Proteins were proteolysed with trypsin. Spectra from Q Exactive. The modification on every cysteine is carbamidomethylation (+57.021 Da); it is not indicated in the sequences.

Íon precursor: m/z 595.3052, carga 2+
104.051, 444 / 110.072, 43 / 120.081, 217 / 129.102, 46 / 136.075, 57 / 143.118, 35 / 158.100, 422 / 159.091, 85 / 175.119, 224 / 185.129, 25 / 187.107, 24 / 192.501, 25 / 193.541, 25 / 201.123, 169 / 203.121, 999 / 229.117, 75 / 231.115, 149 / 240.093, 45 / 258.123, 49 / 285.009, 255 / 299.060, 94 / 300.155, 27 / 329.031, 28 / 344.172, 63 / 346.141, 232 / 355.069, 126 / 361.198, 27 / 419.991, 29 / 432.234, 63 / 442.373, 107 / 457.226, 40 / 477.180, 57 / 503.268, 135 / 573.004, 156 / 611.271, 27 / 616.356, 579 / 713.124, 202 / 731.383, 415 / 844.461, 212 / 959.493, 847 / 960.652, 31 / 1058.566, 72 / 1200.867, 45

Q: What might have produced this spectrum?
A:
1. MVDIDLAAWR (99%)

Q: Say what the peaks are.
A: 104.051: immonium M; 159.091: immonium W; 175.119: y1+; 185.129: internal-LA; 201.123: internal-DI-CO; 203.121: a2+; 229.117: internal-DI; 231.115: b2+; 258.123: internal-AW; 300.155: internal-DLA; 344.172: y2-NH3+; 346.141: b3+; 361.198: y2+; 432.234: y3+; 457.226: internal-DIDL; 503.268: y4+; 616.356: y5+; 731.383: y6+; 844.461: y7+; 959.493: y8+; 1058.566: y9+